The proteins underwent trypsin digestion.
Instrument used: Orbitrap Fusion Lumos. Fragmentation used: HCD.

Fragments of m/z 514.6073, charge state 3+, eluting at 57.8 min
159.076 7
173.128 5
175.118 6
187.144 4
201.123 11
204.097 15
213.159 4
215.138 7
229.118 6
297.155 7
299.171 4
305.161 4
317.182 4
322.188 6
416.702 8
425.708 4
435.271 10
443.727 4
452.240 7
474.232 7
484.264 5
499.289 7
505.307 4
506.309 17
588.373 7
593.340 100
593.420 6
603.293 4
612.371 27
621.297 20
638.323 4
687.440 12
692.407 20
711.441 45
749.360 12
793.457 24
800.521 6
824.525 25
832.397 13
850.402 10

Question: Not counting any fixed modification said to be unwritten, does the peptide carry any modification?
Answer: Yes, this peptide has a diglycine remnant of ubiquitin on K1.

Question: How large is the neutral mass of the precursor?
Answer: Evaluating 3 × (m/z − 1.00728) gives 1540.800 Da.

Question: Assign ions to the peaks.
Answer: internal SA 159.076 | internal TV-CO 173.128 | y1 175.118 | internal TV 201.123 | y2-NH3 305.161 | y2 322.188 | b7-H2O(2+) 416.702 | b7(2+) 425.708 | y3 435.271 | b4 474.232 | y4 506.309 | y5 593.340 | b5-H2O 603.293 | b5 621.297 | y6 692.407 | b6 749.360 | y7 793.457 | b7-H2O 832.397 | b7 850.402

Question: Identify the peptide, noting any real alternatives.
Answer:
1. K[GG]GSSFQTVSALFR | confident

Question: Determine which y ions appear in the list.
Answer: y1, y2, y3, y4, y5, y6 and y7.